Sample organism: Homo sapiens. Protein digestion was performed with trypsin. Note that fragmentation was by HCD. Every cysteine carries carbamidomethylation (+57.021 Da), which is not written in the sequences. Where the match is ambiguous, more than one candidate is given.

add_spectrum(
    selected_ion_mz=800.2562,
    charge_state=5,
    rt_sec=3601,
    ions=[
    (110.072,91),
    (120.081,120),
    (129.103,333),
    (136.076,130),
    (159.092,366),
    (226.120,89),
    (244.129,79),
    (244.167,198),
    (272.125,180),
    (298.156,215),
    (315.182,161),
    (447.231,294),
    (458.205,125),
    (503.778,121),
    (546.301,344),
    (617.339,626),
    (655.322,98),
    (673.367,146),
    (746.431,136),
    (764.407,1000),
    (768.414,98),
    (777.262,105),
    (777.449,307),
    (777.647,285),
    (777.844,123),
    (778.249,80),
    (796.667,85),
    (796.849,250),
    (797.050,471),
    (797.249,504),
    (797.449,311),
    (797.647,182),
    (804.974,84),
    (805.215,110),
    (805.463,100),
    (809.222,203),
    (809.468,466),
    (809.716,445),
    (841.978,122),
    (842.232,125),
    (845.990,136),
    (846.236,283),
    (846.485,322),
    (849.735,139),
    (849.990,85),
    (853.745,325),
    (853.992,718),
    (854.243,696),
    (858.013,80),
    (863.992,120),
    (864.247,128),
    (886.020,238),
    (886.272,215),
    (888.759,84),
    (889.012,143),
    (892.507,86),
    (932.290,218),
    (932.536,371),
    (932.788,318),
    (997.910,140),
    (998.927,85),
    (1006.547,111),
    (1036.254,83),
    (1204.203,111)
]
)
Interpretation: DGVWKPTLVILRINRAATFVKWSPLENKFAVGSGAR
Conf.: 90%
Modified residues: none | Theoretical neutral mass: 3996.2214 Da | Mass error: +5.8 ppm | Explained intensity: 36% | Organism: Homo sapiens | Neutral mass: 3996.245 Da | Residues whose order the peaks leave open: D1-V3, K5-S23, P24-E26, G32-R36
Fragment matches: 120.081 -> F immonium; 159.092 -> W immonium; 244.129 -> a3; 272.125 -> b3; 447.231 -> y5; 458.205 -> b4; 503.778 -> y10(2+); 546.301 -> y6; 617.339 -> y7; 673.367 -> y13(2+); 764.407 -> y8; 796.849 -> precursor-NH3(5+); 797.050 -> precursor-NH3(5+) iso1; 797.249 -> precursor-NH3(5+) iso2; 797.449 -> precursor-NH3(5+) iso3; 892.507 -> y9; 997.910 -> b26(3+); 1006.547 -> y10